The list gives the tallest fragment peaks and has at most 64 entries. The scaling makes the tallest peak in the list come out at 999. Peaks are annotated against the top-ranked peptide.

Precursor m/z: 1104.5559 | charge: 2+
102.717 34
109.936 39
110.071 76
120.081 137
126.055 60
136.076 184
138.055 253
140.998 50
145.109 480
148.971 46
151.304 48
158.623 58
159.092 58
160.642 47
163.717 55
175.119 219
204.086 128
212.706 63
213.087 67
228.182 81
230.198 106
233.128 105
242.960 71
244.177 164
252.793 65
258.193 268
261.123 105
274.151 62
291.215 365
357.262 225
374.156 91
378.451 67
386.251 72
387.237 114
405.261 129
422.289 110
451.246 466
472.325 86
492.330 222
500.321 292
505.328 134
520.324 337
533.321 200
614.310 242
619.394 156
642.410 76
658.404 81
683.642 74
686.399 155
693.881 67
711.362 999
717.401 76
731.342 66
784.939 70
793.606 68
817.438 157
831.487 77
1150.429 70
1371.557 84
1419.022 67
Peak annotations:
711.362 → y4
145.109 → tag ion
451.246 → y2
291.215 → y1
258.193 → b1
614.310 → y3
533.321 → b3
136.076 → imm. Y
120.081 → imm. F
505.328 → a3
405.261 → b2
230.198 → a1
717.401 → b5
Candidates, best first:
  [iTRAQ4plex]-LFQPSFGFNLSDPYC[Carbamidomethyl]K[iTRAQ4plex] | almost certain, 99%
Molecular formula: C98[13C]6H150N22[15N]2O27S
Monoisotopic mass: 2207.0965 Da
Mass error: +0.3 ppm
Intensity explained: 44%
Bonds covered: 8 of 15
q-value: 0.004
Protein: Fibrous sheath-interacting protein 2-like (Fsip2l, A2AF73)
Residues: 76-91

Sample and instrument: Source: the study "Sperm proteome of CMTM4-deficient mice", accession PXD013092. The sample is from Mus musculus. Digestion of the proteins employed trypsin. Run on Q Exactive.